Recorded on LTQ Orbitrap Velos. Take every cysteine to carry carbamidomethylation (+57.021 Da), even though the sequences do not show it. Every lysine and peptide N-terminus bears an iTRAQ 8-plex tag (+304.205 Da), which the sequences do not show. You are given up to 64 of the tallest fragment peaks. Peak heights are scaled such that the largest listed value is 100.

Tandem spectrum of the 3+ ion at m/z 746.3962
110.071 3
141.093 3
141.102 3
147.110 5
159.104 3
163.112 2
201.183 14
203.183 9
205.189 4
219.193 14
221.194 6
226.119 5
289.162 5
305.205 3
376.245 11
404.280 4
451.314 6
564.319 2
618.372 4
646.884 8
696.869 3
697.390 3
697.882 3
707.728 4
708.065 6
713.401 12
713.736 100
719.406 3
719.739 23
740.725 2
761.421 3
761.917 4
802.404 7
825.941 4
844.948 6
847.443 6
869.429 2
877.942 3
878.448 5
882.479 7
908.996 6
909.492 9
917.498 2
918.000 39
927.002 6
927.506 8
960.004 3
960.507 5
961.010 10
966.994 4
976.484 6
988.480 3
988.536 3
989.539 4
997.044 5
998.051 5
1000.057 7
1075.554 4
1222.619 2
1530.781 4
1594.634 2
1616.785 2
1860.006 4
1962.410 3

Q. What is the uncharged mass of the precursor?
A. 2236.167 Da, found by subtracting 1.00728 from the m/z and multiplying the difference by 3.

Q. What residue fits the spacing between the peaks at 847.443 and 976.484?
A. Peak-to-peak difference 129.041; matches glutamate (E), residue mass 129.043.

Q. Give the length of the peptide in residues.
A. 13 amino acid residues.

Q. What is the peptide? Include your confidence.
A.
  ALENDEVFIRQS[Phospho]K (0.99)

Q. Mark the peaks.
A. 376.245 [b1]; 451.314 [y1]; 618.372 [b3]; 646.884 [y8-H3PO4 2+]; 713.736 [parent-H3PO4 3+]; 740.725 [parent-NH3 3+]; 761.421 [y10-H3PO4 2+]; 761.917 [y10-H3PO4 2+ M+1]; 825.941 [y11-H3PO4 2+]; 844.948 [b12-H3PO4 2+]; 847.443 [b5]; 882.479 [y12-H3PO4 2+]; 976.484 [b6]; 1075.554 [b7]; 1222.619 [b8]

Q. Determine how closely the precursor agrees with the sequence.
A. The error is -2.1 ppm, given a calculated m/z of 746.3978.